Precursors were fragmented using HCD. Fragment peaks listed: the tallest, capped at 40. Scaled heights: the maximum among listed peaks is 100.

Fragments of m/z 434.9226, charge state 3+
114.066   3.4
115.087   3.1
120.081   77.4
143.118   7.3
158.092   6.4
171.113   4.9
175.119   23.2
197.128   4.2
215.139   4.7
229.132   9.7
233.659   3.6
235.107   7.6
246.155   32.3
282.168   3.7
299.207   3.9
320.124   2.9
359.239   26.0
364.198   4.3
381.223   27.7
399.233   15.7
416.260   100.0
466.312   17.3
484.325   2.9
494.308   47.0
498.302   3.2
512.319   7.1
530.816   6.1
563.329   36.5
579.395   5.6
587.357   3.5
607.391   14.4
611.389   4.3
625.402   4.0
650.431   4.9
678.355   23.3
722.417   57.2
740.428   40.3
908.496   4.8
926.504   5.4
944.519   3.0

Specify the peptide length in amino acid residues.
It contains 11 residues.

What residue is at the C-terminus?
Arginine, i.e. R.

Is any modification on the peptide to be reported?
No, there is none to report.

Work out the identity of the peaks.
175.119 y1 +R
246.155 y2 +A
359.239 y3 +L
416.260 y4 +G
563.329 y5 +F
282.168 y5(2+)
678.355 y6 +D
530.816 y9(2+) +RIL
587.357 y10(2+) +L
399.233 b3 +ELR
512.319 b4 +I
625.402 b5 +L
740.428 b6 +D
944.519 b8 +FG
158.092 y1-NH3
229.132 y2-NH3
381.223 b3-H2O
494.308 b4-H2O
607.391 b5-H2O
722.417 b6-H2O
926.504 b8-H2O
215.139 a2
484.325 a4
143.118 internal GL-CO
171.113 internal GL
320.124 internal DFG
498.302 internal RILD
120.081 Imm-F

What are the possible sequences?
ELRILDFGLAR
Estimated confidence: high, 99%

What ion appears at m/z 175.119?
Peak m/z 175.119 -> y1: the last residue (R), charge 1+.

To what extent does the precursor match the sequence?
Using the theoretical m/z of 434.9225, one obtains an error of +0.3 ppm.

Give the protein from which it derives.
Mitogen-activated protein kinase 11 (MAPK11, Q15759), residues 163 to 173.